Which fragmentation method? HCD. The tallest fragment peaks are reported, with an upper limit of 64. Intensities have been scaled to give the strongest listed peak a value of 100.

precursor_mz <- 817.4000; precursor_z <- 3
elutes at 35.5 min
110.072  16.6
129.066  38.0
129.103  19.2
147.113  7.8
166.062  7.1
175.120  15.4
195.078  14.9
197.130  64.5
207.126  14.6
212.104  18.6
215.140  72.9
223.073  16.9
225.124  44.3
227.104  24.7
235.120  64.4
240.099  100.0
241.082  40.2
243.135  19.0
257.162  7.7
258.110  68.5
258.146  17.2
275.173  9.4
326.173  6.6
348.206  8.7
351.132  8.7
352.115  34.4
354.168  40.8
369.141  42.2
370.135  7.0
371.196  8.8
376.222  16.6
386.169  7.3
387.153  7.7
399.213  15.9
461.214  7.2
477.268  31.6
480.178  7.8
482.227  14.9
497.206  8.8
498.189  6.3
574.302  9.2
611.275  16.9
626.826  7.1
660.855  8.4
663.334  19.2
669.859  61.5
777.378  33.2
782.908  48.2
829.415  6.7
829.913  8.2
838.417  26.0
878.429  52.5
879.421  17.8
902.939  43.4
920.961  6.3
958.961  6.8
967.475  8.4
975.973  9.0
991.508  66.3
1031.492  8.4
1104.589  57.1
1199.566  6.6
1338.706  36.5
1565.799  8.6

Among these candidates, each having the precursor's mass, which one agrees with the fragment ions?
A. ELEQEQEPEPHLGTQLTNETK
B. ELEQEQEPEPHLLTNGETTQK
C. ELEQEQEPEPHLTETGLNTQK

B: ELEQEQEPEPHLLTNGETTQK.

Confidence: 0.99
Annotation: 147.113 y1; 275.173 y2; 376.222 y3; 477.268 y4; 663.334 y6; 777.378 y7; 878.429 y8; 991.508 y9; 1104.589 y10; 1338.706 y12; 669.859 y12²⁺; 782.908 y14²⁺; 975.973 y17²⁺; 243.135 b2; 129.103 y1-H2O; 257.162 y2-H2O; 258.146 y2-NH3; 660.855 y12-H2O²⁺; 838.417 y15-H2O²⁺; 902.939 y16-NH3²⁺; 967.475 y17-NH3²⁺; 1031.492 y18-NH3²⁺; 225.124 b2-H2O; 354.168 b3-H2O; 482.227 b4-H2O; 611.275 b5-H2O; 215.140 a2; 207.126 int PH-CO; 227.104 int EP; 235.120 int PH; 240.099 int EQ-H2O; 258.110 int EQ; 348.206 int PHL; 369.141 int EQE-H2O; 371.196 int LEQ; 386.169 int QEQ; 387.153 int EQE; 461.214 int PEPH; 574.302 int PEPHL; 110.072 immonium H